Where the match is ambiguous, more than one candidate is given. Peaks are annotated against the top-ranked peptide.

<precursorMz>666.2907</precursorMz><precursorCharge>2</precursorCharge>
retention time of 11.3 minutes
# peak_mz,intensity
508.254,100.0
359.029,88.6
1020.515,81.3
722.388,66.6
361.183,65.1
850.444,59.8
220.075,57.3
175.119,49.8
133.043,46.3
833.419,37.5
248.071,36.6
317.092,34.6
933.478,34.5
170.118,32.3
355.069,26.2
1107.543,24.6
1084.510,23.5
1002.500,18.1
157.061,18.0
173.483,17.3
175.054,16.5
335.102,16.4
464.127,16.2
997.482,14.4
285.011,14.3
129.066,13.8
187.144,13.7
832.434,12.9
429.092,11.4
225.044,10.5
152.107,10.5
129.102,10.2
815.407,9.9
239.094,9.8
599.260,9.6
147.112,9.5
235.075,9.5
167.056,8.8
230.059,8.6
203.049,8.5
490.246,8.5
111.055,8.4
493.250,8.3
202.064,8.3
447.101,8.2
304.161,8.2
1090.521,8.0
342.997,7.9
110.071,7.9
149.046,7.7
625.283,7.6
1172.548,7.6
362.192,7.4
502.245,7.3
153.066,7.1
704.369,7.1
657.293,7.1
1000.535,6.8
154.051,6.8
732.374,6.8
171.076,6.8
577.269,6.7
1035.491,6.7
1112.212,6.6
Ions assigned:
175.119 y1
304.161 y2
361.183 y3
508.254 y4
722.388 y5
850.444 y6
997.482 y7
1084.510 y8
248.071 b2
335.102 b3
490.246 y4-H2O
704.369 y5-H2O
832.434 y6-H2O
833.419 y6-NH3
933.478 y7-CH4SO
1020.515 y8-CH4SO
1107.543 y9-CH4SO
577.269 y9-H2O++
230.059 b2-H2O
317.092 b3-H2O
464.127 b4-H2O
133.043 a1
220.075 a2
657.293 parent-H2O++
235.075 int SM[Oxidation]
Possible identities:
1. C[Carbamidomethyl]SSM[Oxidation]QK[hydroxyisobutyryl]FGER | 90%
Modifications: carbamidomethylation on C1, oxidation on M4 and hydroxyisobutyrylation on K6 | Mass error: +1.7 ppm | Matched intensity: 62% | Backbone bonds with an ion: 8 of 9 | Organism: Mus musculus

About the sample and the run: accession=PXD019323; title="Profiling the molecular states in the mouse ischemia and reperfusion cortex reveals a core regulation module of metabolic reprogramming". The sample was prepared from Mus musculus. For digestion, trypsin was used. Fragmentation by HCD; spectra measured on Q Exactive Plus.